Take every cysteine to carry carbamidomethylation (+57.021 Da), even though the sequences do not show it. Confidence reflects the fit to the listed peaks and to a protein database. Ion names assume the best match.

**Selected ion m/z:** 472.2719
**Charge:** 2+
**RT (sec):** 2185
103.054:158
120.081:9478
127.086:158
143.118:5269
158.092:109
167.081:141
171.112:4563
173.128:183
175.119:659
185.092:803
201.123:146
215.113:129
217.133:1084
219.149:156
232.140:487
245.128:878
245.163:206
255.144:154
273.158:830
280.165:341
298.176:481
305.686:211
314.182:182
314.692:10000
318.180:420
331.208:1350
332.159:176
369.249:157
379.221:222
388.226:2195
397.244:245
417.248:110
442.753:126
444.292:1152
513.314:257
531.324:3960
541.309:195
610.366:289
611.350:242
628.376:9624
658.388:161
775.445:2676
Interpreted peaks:
| m/z | ion |
|---|---|
| 158.09 | y1-NH3 |
| 175.12 | y1 |
| 417.25 | y3 |
| 658.39 | y5 |
Sequences that fit:
1) VWQILER, 0.55
2) GGLGRGRGGR selected as M+1, 0.20
Neutral mass: 942.529 Da

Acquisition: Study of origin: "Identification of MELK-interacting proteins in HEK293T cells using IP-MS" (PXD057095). Sample source (organism): Homo sapiens. Sample conditions: strain: HEK293T; material: cell lysate; extract: anti-FLAG immunoprecipitate, 3×FLAG peptide eluate; time: 48 h after transfection. Enzyme: trypsin. Instrument: Q Exactive HF; fragmentation: HCD.